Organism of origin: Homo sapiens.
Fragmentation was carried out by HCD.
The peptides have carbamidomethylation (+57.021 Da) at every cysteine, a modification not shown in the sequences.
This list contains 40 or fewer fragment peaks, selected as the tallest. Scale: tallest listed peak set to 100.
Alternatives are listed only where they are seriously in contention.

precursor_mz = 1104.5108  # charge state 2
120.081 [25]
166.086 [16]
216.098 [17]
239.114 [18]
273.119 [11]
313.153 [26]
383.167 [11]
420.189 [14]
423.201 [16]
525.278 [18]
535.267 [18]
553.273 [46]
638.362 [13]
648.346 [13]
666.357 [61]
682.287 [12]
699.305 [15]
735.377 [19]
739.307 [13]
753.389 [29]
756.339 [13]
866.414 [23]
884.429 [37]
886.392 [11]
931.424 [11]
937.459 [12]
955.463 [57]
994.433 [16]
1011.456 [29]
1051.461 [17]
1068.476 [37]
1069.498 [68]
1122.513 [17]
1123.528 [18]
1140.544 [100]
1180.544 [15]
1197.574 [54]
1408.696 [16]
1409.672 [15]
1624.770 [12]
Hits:
  HTGSGILSMANAGPNTNGSQFF [99%]
Modified residues: none | Molecular formula: C94H142N28O32S | Monoisotopic mass: 2207.0066 Da | Error: +0.2 ppm | Intensity explained: 86%
What each peak is:
mz,ion
120.081,F immonium
166.086,y1
216.098,internal-NT
239.114,b2
273.119,internal-TNG
313.153,y2
383.167,b4
420.189,internal-GSQF
423.201,y3-H2O
525.278,a6
553.273,b6
638.362,a7
648.346,b7-H2O
666.357,b7
682.287,y6-NH3
699.305,y6
735.377,b8-H2O
753.389,b8
866.414,b9-H2O
884.429,b9
937.459,b10-H2O
955.463,b10
994.433,y9-NH3
1011.456,y9
1068.476,y10
1069.498,b11
1123.528,b12-NH3
1140.544,b12
1180.544,b13-NH3
1197.574,b13